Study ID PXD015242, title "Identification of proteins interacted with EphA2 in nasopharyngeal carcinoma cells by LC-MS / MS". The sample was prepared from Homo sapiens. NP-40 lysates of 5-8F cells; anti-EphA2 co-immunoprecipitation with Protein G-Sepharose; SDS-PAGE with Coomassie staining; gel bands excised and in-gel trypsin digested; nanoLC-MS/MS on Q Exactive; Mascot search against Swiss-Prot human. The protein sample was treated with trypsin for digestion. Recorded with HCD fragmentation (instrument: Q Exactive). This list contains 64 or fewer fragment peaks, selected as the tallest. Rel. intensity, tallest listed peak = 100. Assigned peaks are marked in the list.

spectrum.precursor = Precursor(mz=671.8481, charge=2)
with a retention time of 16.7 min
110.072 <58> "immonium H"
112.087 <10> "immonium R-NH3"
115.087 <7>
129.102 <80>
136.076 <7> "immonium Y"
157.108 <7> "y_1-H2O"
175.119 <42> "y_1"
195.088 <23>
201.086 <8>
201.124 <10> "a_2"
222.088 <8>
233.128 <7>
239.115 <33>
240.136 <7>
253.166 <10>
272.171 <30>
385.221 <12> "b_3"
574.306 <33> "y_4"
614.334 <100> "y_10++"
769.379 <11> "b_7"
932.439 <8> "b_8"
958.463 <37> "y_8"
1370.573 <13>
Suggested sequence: DLRPATDYHVR
Assignment confidence: 99%
Modifications: none
Calculated monoisotopic mass: 1341.6789 Da
Matched intensity: 60%
Bonds covered: 5 of 10
Observed mass: 1341.682 Da
Residues whose order the peaks leave open: L2-R3, P4-D7, H9-V10